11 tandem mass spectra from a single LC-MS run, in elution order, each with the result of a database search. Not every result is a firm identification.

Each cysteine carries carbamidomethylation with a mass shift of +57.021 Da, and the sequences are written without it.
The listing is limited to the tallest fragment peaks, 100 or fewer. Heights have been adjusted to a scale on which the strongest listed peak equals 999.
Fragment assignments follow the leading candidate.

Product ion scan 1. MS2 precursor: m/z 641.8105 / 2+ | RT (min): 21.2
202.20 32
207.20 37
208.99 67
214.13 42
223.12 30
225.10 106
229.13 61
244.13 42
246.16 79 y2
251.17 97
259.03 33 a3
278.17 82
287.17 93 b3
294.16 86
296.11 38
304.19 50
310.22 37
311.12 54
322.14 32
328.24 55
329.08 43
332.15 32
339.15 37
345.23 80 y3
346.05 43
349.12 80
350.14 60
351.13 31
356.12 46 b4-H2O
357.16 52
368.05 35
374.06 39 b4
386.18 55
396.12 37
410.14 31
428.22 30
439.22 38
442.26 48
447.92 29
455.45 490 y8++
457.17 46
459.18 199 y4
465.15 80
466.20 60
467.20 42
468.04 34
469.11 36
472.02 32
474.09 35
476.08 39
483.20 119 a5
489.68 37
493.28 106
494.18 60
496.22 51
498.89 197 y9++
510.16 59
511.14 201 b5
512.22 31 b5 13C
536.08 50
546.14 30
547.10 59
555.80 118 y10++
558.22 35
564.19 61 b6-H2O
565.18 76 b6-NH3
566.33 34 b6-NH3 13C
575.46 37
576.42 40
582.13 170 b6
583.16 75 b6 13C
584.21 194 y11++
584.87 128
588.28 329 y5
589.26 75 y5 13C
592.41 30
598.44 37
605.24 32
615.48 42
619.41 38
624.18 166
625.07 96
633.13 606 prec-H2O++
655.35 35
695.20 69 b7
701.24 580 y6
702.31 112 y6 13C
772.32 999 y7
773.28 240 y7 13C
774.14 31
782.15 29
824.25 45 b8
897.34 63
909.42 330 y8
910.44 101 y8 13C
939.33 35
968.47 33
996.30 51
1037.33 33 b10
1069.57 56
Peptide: N(deam)GNSHAIENVAR - good, 95%
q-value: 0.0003 | Order not fixed by the main ion series: A11-R12

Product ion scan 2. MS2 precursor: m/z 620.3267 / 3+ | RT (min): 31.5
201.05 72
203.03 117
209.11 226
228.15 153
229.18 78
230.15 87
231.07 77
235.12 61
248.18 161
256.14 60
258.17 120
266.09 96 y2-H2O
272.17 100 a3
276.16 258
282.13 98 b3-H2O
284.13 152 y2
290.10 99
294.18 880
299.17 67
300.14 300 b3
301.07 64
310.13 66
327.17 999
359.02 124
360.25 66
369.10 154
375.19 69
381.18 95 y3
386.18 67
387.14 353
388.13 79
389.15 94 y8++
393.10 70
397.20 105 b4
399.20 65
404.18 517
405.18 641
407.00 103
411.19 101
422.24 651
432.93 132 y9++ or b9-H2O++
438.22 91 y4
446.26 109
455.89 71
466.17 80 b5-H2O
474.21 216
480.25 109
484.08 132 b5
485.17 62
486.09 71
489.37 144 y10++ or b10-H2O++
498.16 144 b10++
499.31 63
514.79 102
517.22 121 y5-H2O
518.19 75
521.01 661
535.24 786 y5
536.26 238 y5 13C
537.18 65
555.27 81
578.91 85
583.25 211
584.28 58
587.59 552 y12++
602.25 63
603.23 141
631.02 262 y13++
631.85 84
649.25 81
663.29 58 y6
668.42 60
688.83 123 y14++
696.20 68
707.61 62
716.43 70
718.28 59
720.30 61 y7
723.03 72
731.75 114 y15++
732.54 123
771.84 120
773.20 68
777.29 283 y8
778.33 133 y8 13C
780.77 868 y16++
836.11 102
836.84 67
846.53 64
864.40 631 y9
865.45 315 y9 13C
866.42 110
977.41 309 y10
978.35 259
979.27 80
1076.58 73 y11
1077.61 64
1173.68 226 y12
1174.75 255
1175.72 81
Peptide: AVEPSDSPVLSGGKPGPHK - firm, 99%
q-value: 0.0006 | Order not fixed by the main ion series: A1-E3, H18-K19

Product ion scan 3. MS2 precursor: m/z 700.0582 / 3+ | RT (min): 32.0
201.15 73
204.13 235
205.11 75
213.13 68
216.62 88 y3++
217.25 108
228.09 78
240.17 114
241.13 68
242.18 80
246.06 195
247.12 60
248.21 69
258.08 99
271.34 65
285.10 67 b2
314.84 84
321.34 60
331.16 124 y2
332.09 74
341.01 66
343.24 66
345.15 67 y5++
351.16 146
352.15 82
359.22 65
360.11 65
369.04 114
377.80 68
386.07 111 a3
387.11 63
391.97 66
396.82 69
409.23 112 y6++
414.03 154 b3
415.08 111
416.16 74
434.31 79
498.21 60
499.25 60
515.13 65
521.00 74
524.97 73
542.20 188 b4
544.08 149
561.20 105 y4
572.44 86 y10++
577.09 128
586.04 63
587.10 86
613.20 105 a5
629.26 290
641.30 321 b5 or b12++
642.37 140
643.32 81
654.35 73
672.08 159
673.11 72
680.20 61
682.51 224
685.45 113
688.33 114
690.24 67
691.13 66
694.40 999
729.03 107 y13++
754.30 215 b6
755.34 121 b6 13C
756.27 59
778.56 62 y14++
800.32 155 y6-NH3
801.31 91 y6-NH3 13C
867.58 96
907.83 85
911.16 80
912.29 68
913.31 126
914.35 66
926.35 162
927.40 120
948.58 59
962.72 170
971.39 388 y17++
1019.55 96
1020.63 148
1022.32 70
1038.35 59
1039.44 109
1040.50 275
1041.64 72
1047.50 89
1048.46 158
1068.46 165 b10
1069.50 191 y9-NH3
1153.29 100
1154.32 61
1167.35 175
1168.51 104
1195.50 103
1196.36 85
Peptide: RQEQVLLSGGVIQQETRR isolated at M+1 - firm, 99%
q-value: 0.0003 | Order not fixed by the main ion series: L7-S8, V11-I12

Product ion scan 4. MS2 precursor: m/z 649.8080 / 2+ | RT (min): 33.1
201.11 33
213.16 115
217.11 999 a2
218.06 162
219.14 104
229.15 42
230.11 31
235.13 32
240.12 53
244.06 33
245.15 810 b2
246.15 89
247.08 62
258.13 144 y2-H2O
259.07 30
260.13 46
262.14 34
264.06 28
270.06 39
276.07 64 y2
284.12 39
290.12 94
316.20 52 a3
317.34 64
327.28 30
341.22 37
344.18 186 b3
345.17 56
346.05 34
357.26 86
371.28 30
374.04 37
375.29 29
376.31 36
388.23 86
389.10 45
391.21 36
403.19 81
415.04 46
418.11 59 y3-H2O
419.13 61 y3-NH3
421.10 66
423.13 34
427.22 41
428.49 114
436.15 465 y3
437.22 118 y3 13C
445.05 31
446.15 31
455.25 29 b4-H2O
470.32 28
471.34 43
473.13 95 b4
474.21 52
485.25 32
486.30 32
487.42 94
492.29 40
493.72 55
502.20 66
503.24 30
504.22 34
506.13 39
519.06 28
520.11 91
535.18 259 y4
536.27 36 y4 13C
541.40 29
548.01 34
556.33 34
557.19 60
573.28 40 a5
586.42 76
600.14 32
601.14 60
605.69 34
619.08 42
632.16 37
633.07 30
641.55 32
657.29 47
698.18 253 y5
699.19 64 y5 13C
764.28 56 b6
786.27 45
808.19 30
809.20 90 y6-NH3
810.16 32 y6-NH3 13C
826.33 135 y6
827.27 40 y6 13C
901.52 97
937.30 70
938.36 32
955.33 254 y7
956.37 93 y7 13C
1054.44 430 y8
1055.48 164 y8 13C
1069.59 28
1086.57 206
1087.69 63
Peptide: PFVEQYVCEK - firm, 99%
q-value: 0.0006 | Order not fixed by the main ion series: P1-F2, E9-K10

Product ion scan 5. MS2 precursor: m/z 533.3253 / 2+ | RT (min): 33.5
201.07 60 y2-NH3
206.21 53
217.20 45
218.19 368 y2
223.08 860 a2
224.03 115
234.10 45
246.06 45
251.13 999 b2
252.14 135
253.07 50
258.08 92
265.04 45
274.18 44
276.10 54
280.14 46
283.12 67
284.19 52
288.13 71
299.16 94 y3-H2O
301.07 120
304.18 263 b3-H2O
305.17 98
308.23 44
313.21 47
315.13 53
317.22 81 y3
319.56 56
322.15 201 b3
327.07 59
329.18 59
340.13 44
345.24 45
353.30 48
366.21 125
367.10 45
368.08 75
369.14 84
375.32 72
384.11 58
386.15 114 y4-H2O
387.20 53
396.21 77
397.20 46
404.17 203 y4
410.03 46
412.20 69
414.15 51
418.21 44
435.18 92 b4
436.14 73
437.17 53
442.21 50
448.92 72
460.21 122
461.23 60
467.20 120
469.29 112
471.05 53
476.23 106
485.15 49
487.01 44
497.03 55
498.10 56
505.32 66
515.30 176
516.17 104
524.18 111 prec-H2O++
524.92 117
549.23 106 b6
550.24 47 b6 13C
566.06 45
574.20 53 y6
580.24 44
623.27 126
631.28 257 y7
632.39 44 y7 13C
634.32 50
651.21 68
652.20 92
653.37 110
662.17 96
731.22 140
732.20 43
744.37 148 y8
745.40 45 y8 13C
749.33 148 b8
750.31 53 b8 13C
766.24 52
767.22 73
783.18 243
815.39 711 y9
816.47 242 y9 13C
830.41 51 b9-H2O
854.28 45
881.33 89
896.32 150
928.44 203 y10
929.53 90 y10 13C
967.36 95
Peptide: HLAIGGISVAK - firm, 99%
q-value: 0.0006 | Order not fixed by the main ion series: A10-K11

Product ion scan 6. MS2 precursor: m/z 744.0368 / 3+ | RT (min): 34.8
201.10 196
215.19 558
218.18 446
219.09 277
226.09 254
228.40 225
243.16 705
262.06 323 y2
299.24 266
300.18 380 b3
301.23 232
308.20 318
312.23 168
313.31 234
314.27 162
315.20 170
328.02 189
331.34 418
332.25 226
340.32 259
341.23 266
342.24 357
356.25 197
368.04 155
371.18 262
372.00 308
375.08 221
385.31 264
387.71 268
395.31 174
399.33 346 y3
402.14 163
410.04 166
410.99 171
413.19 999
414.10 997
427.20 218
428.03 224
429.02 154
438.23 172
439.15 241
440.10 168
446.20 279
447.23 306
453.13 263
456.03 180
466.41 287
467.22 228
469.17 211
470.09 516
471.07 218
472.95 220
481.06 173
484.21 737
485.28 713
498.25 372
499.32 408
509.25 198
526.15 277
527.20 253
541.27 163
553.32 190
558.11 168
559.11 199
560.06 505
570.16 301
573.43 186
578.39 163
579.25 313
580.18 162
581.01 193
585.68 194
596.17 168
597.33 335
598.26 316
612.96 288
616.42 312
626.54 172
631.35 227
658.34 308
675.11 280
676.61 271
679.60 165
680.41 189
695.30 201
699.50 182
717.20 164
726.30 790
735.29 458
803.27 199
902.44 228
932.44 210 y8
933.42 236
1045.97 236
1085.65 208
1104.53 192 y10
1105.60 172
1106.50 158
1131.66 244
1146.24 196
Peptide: TTPQNGAGAVIDGDGTVYLHSR isolated at M+1 - tentative, 50%; alternatively ELLNDDAMNEALVIDQDAIK - speculative, 10%
More than one peptide fits the precursor and some of the fragments.

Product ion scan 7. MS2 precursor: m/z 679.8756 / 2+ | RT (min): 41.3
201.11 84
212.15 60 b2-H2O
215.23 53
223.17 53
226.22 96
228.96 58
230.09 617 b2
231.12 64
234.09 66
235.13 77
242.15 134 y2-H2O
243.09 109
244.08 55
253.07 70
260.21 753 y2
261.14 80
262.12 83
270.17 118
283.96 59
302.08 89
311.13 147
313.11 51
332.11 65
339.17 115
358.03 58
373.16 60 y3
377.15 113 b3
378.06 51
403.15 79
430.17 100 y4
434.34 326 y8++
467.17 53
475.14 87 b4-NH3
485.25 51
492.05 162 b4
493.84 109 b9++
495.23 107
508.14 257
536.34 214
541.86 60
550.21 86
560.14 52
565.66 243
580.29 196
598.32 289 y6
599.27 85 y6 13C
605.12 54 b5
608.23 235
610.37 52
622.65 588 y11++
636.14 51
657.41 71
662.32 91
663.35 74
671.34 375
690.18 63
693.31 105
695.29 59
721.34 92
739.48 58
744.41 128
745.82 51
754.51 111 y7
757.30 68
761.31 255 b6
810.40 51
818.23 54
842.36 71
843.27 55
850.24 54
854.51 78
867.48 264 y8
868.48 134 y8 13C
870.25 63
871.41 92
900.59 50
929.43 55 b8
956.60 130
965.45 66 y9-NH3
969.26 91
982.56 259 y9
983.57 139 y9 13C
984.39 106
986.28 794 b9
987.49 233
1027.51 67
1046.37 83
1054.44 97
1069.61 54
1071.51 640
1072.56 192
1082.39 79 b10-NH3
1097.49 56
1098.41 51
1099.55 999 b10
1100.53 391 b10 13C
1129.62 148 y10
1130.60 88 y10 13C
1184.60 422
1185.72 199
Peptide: N(deam)NFDLRPAGIIK - tentative, 55%; alternatively NN(deam)FDLRPAGIIK - tentative, 40%
The doubt is over which residue is modified.

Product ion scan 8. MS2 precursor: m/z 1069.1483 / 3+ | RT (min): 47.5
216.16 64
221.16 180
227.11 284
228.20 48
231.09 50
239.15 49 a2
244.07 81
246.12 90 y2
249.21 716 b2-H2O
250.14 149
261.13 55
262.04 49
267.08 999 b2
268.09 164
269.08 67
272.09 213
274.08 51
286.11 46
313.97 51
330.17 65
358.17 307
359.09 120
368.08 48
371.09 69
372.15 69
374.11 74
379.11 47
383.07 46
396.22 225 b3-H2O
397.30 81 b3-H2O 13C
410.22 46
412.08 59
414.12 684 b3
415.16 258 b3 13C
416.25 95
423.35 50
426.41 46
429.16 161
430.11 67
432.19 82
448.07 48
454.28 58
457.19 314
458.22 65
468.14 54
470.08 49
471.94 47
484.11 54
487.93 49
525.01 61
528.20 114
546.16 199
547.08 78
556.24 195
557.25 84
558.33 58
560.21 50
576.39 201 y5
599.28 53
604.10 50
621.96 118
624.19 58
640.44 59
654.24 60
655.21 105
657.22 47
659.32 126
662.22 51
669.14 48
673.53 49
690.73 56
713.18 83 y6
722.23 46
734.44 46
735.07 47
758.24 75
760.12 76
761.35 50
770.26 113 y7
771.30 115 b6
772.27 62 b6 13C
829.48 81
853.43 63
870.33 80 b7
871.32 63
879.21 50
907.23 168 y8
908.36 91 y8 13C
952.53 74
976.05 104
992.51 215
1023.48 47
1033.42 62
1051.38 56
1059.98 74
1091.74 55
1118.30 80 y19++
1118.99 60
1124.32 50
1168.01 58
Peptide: EHFPEMVVVADTCLCEYTDHGHCGLVK isolated at M+2 - firm, 99%
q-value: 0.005 | Order not fixed by the main ion series: E1-H2, P4-M6, V9-D19, C23-L25, V26-K27

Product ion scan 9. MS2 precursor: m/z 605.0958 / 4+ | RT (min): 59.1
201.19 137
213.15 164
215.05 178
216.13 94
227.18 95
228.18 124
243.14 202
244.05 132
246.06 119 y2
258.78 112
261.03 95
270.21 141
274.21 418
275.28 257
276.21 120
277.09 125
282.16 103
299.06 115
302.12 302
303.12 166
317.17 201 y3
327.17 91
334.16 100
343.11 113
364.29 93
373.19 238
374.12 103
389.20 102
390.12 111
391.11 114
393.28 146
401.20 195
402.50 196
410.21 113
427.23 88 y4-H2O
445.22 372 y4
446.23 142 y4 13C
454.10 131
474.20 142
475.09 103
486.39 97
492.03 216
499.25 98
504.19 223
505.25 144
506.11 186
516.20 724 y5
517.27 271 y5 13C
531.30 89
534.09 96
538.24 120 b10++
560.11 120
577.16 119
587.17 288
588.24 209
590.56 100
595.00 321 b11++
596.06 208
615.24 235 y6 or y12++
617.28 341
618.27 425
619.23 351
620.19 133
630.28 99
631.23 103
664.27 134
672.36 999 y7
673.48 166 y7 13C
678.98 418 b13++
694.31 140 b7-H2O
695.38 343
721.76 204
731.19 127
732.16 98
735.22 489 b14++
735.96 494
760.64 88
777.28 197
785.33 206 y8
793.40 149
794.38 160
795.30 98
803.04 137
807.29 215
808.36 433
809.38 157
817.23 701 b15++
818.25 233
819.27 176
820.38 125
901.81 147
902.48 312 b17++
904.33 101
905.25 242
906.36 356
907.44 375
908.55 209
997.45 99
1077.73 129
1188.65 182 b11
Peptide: GAKPN(deam)GWLLHIPAIYLGVAQAAR - good, 85%
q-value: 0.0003 | Order not fixed by the main ion series: G1-H10, P12-A13, A22-R23

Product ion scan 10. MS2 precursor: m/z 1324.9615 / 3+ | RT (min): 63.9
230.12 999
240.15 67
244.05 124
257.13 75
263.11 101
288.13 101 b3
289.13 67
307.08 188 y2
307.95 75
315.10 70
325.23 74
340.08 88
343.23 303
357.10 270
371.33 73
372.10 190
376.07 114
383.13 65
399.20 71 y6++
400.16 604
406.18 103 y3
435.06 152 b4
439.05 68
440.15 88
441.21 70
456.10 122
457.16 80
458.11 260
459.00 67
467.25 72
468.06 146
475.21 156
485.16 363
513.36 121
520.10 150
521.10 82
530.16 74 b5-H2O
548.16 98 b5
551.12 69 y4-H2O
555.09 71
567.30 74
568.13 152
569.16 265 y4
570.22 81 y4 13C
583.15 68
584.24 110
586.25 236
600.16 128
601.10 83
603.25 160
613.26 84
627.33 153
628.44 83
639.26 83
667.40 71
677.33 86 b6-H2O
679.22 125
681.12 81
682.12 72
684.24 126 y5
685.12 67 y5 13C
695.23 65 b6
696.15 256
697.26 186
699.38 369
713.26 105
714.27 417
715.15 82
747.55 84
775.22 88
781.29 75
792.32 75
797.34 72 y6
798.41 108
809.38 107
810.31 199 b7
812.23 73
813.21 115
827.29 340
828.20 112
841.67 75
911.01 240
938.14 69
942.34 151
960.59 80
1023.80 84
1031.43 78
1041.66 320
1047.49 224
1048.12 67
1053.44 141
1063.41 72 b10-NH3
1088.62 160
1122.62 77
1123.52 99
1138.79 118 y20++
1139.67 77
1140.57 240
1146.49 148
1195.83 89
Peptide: TADM(ox)LFDNGVLTCEITGGEIFVHPNANEILDYVCK isolated at M+1 - speculative, 35%; alternatively TADM(ox)LFDNGVLTCEITGGEIFVHPNAN(deam)EILDYVCK - speculative, 25%; alternatively TADM(ox)LFDNGVLTCEITGGEIFVHPN(deam)ANEILDYVCK - speculative, 20%; alternatively TADM(ox)LFDN(deam)GVLTCEITGGEIFVHPNANEILDYVCK - speculative, 5%
A deamidated peptide is hard to tell from a heavier isotope of the unmodified one.

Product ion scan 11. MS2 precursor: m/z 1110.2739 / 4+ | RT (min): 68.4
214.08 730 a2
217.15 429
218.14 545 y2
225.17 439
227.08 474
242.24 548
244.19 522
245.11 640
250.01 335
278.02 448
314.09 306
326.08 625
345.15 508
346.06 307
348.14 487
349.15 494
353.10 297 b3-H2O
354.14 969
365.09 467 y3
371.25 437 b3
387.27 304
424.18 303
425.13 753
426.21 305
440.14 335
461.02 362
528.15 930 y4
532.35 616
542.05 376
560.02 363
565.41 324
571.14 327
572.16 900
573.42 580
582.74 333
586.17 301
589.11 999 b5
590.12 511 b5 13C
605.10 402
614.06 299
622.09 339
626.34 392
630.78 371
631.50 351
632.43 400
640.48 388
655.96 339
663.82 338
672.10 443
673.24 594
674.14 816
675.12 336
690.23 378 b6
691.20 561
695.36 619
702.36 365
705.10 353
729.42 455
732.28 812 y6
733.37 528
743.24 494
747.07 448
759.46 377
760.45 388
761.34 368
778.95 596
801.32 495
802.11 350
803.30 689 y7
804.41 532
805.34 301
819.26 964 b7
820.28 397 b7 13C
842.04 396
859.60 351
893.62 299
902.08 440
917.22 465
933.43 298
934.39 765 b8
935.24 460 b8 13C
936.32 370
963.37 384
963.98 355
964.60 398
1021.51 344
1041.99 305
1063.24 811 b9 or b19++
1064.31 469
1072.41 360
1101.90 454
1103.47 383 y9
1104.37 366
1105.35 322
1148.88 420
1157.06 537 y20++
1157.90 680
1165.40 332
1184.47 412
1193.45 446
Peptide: QLEAM(ox)TEDETDQIANYANASALLYHSLPEVNWAGFYFAK isolated at M+1 - fair, 75%; alternatively QLEAM(ox)TEDETDQIAN(deam)YANASALLYHSLPEVNWAGFYFAK - speculative, 5%; alternatively QLEAM(ox)TEDETDQIANYAN(deam)ASALLYHSLPEVNWAGFYFAK - speculative, 5%
A deamidated peptide is hard to tell from a heavier isotope of the unmodified one.

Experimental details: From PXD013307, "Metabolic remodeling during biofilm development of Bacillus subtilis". Sample species: Bacillus subtilis subsp. subtilis NCIB 3610 = ATCC 6051 = DSM 10. Experimental condition: strain: NCIB 3610; material: pellicle biofilm cells; time: 28 h. Protein digestion was performed with trypsin. Which fragmentation method? HCD. Low-resolution MS/MS; allow 0.5 m/z on fragment masses.